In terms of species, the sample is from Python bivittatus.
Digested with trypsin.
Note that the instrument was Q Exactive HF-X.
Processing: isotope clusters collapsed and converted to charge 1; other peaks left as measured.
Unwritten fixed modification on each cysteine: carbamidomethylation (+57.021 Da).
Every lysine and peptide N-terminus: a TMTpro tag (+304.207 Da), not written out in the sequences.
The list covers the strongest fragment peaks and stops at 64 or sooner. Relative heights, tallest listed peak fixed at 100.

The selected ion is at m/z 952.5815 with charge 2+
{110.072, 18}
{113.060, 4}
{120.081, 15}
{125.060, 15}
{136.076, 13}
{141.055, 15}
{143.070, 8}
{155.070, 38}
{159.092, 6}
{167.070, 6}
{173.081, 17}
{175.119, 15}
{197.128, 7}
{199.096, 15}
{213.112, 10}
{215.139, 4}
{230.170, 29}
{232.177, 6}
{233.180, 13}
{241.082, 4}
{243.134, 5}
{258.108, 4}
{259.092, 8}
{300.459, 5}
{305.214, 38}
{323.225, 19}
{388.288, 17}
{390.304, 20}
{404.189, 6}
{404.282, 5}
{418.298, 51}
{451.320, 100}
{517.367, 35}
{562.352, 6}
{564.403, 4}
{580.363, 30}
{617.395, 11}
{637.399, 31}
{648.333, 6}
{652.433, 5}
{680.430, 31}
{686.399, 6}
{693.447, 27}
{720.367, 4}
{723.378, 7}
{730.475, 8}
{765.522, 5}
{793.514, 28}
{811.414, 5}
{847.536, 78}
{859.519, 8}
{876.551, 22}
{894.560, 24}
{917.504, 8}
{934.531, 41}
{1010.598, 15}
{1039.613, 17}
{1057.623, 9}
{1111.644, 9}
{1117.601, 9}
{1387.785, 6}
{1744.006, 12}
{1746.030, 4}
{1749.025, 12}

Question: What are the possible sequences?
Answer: LVYLTYPLWK
How sure: 99%
Not ruled out: -

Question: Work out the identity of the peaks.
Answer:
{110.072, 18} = ?
{113.060, 4} = ?
{120.081, 15} = ?
{125.060, 15} = ?
{136.076, 13} = immonium Y
{141.055, 15} = ?
{143.070, 8} = ?
{155.070, 38} = ?
{159.092, 6} = immonium W
{167.070, 6} = ?
{173.081, 17} = ?
{175.119, 15} = ?
{197.128, 7} = int LT-18
{199.096, 15} = ?
{213.112, 10} = ?
{215.139, 4} = int LT
{230.170, 29} = ?
{232.177, 6} = ?
{233.180, 13} = ?
{241.082, 4} = ?
{243.134, 5} = ?
{258.108, 4} = ?
{259.092, 8} = ?
{300.459, 5} = ?
{305.214, 38} = tag ion
{323.225, 19} = ?
{388.288, 17} = ?
{390.304, 20} = a1
{404.189, 6} = ?
{404.282, 5} = ?
{418.298, 51} = b1
{451.320, 100} = y1
{517.367, 35} = b2
{562.352, 6} = ?
{564.403, 4} = ?
{580.363, 30} = ?
{617.395, 11} = ?
{637.399, 31} = y2
{648.333, 6} = ?
{652.433, 5} = a3
{680.430, 31} = b3
{686.399, 6} = ?
{693.447, 27} = ?
{720.367, 4} = ?
{723.378, 7} = ?
{730.475, 8} = ?
{765.522, 5} = a4
{793.514, 28} = b4
{811.414, 5} = ?
{847.536, 78} = y4
{859.519, 8} = ?
{876.551, 22} = b5-18
{894.560, 24} = b5
{917.504, 8} = ?
{934.531, 41} = ?
{1010.598, 15} = y5
{1039.613, 17} = b6-18
{1057.623, 9} = b6
{1111.644, 9} = y6
{1117.601, 9} = ?
{1387.785, 6} = y8
{1744.006, 12} = ?
{1746.030, 4} = ?
{1749.025, 12} = ?